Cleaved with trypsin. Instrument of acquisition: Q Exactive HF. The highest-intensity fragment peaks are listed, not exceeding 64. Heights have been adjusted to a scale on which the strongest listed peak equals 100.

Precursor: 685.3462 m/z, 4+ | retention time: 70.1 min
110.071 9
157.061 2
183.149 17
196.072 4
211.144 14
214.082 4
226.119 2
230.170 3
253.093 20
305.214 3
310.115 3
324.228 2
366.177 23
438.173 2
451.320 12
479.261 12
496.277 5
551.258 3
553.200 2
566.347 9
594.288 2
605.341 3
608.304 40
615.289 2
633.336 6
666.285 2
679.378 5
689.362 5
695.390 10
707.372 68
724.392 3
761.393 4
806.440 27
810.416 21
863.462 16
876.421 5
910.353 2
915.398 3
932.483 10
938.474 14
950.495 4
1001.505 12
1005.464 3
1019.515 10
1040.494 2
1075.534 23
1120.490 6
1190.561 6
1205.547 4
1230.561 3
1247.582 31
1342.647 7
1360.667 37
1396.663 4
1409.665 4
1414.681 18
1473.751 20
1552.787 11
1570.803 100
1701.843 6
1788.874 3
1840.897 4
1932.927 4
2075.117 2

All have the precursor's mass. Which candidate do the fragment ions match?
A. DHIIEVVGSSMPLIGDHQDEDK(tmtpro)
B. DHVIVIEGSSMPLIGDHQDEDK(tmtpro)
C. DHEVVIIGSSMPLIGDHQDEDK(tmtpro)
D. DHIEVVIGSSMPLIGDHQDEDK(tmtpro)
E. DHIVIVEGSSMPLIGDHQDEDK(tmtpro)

A - DHIIEVVGSSMPLIGDHQDEDK(tmtpro). Matched b and y ions by option: 22 for A, 18 for B, 18 for C, 20 for D and 19 for E.

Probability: 0.98
Fragment matches:
1570.80	y11
707.37	b6
608.30	b5
1360.67	y9
1247.58	y8
806.44	b7
1075.53	y6
366.18	b3
810.42	y4
1473.75	y10
253.09	b2
183.15	int PL-28
863.46	b8
938.47	y5
211.14	int PL
451.32	y1
479.26	b4
1552.79	y11-18
1019.52	b10-18
932.48	b9-18
695.39	y3
566.35	y2
110.07	imm. H
1342.65	y9-18
1701.84	y12
633.34	int PLIGDH
1190.56	y7
689.36	b6-18
679.38	a6
496.28	int PLIGD
1932.93	y15
950.50	b9
1230.56	y8-17
310.12	int GDH
1788.87	y13
305.21	cleaved tag
615.29	y8-18^2
438.17	int GDHQ
324.23	int PLI